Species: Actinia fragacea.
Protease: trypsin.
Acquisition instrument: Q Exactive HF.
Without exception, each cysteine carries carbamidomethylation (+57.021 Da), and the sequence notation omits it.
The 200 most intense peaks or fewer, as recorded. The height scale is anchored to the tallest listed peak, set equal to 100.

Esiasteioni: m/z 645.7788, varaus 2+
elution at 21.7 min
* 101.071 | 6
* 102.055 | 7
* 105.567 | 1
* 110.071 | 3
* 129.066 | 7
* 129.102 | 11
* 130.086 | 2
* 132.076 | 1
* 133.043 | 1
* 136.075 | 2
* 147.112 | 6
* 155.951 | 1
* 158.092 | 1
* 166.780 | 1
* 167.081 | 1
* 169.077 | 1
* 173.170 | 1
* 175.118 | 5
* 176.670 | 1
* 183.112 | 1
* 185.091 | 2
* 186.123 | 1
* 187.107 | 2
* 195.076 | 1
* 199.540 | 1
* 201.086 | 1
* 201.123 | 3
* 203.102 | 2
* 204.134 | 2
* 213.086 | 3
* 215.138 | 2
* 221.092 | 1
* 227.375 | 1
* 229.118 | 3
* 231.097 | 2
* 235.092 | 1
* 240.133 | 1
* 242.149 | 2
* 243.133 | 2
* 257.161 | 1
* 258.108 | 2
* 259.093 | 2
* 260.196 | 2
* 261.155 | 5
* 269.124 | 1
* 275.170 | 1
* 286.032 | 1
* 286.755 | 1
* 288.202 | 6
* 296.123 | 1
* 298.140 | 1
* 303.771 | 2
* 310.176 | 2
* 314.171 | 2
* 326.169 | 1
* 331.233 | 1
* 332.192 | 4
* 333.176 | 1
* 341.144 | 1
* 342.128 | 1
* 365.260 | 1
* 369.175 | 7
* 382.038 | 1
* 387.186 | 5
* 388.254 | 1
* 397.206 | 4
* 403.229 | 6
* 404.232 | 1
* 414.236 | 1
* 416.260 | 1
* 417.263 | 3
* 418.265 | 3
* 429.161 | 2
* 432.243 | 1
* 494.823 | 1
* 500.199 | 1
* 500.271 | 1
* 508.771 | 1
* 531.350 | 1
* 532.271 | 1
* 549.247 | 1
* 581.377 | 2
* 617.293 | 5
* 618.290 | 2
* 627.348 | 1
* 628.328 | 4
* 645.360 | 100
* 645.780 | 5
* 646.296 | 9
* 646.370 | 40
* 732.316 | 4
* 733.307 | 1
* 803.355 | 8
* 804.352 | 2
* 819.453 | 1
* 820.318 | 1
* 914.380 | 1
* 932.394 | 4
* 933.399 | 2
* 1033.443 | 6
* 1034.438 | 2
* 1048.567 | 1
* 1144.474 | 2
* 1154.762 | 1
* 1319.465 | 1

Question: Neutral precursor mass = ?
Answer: With 1.00728 as the proton mass, (m/z − 1.00728) × 2 = 1289.543 Da.

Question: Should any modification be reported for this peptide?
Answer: No, none.

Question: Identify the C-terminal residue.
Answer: K, lysine.

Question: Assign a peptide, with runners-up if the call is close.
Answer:
- GAETEADGYSYK 99%

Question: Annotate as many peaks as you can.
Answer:
mz,ion
129.102,y1-H2O+
803.355,y7+
129.066,b2+
102.055,E immonium
1033.443,y9+
147.112,y1+
101.071,a2+
645.780,prec++
617.293,y5+
732.316,y6+
932.394,y8+
397.206,y3+
258.108,b3+
130.086,y1-NH3+
136.075,Y immonium
804.352,y7+ isotope
933.399,y8+ isotope
310.176,y2+
1144.474,y10-H2O+
618.290,y5+ isotope
1034.438,y9+ isotope
341.144,b4-H2O+
914.380,y8-H2O+

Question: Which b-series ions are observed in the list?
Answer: b2 and b3.

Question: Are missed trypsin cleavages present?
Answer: Count: 0.

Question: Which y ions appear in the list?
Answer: y1, y2, y3, y5, y6, y7, y8 and y9.

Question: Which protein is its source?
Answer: Uncharacterized protein LOC116306425 isoform X1 (LOC116306425, A0A6P8IYU9, Actinia tenebrosa), residues 15 to 26.